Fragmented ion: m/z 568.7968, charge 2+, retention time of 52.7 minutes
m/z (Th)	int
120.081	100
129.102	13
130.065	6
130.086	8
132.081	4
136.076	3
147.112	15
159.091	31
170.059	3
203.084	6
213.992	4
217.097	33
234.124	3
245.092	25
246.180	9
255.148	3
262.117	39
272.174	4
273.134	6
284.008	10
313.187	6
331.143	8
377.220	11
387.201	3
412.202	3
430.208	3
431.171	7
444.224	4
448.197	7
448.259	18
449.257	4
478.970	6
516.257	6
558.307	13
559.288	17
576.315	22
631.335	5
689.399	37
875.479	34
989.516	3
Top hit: FNWLQAMVK
Assignment confidence: 0.99
Modified residues: none
Chemical formula: C54H81N13O12S
Error: -5.1 ppm
Backbone bonds with an ion: 8 of 8
Measured neutral mass: 1135.579 Da
Order not shown by the fragments: none
Peak labels: F immonium = 120.081, y1-H2O = 129.102, y1-NH3 = 130.086, y1 = 147.112, W immonium = 159.091, int. AM = 203.084, a2 = 234.124, b2-NH3 = 245.092, y2 = 246.180, b2 = 262.117, int. LQA = 313.187, int. QAM = 331.143, y3 = 377.220, int. QAMV = 430.208, b3-NH3 = 431.171, int. LQAM = 444.224, b3 = 448.197, y4 = 448.259, y5-NH3 = 559.288, y5 = 576.315, y6 = 689.399, y7 = 875.479, y8 = 989.516

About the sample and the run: Material from Homo sapiens was analysed. The peptide ions were fragmented by HCD.